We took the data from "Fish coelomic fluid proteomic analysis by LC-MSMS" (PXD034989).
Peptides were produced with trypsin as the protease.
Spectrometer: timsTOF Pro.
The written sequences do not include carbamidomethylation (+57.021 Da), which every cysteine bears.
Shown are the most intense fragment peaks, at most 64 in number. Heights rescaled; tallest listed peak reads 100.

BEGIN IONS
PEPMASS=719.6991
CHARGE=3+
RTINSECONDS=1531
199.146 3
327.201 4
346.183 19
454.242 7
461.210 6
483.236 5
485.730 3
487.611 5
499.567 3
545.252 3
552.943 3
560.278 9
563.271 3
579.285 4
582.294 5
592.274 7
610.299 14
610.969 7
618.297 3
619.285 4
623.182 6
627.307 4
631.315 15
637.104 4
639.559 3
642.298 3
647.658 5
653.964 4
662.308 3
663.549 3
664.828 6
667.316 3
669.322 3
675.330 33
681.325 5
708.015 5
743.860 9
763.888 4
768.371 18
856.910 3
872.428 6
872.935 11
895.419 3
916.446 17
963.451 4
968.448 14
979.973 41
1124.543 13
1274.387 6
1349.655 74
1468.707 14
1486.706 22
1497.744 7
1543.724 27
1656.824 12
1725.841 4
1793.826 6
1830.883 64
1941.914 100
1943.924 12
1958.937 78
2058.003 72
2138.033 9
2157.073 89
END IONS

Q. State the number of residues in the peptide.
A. Its length is 21 residues.

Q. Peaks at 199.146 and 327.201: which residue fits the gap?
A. Between the peaks lies a gap of 128.055, matching glutamine (Q), for which the residue mass is 128.059.

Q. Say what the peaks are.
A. 346.183 = y3; 461.210 = y4; 560.278 = y5; 631.315 = y6; 768.371 = y7; 968.448 = y9; 1124.543 = y11; 1349.655 = y13; 675.330 = y13 2+; 1486.706 = y14; 743.860 = y14 2+; 1543.724 = y15; 1656.824 = y16; 872.428 = y17 2+; 1830.883 = y18; 610.969 = y18 3+; 1958.937 = y19; 979.973 = y19 2+; 2058.003 = y20; 199.146 = b2; 327.201 = b3; 763.888 = b15 2+; 618.297 = y12-NH3 2+; 1468.707 = y14-H2O; 1725.841 = y17-H2O; 1941.914 = y19-NH3; 2157.073 = prec; 872.935 = y17 2+ M+1

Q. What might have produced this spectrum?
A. VVQSSLGHPQGVAEHAVDGNR
Probability: 0.99